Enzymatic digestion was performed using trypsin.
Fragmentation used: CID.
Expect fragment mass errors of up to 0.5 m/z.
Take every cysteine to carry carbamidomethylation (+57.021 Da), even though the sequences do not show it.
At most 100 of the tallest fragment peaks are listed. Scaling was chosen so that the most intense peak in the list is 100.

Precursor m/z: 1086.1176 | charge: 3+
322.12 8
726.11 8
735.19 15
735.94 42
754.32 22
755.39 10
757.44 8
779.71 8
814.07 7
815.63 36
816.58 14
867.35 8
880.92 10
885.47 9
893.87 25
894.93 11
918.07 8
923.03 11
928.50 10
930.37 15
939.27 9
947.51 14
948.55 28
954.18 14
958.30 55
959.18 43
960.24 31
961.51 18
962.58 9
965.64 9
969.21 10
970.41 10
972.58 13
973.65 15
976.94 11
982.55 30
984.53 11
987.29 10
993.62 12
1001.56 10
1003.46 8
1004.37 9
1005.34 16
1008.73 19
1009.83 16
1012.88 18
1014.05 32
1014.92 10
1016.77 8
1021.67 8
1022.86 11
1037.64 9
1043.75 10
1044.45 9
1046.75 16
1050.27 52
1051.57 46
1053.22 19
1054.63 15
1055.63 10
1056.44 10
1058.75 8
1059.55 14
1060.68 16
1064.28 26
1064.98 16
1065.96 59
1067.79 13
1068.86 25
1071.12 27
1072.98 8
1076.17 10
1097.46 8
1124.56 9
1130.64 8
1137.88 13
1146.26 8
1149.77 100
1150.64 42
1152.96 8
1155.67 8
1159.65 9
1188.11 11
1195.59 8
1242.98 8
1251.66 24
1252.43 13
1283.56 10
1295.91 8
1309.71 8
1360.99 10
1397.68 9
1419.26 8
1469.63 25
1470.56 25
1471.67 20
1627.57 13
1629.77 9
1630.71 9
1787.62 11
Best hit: DDFDHDNVPDIDDICPENFDISETDFR selected as M+1
Confidence in the match: 45%
Not ruled out: DDFDHDNVPDIDDICPEN(+0.98)FDISETDFR (30%)
Observed mass: 3255.331 Da (M+1 peak)
Assigned peaks for the leading candidate: 1149.77 y19 2+; 958.30 b8; 959.18 b8 13C; 815.63 y13 2+; 982.55 y8; 1064.28 b18 2+; 1469.63 y12; 893.87 b15 2+; 1470.56 y12 13C; 1251.66 b21 2+; 754.32 y6; 930.37 a8; 1137.88 b19 2+; 1283.56 b11; 1043.75 y17 2+; 987.29 y16 2+; 755.39 y6 13C; 1629.77 y13; 1630.71 y13 13C; 757.44 b13 2+; 867.35 y7; 322.12 y2; 814.07 b14 2+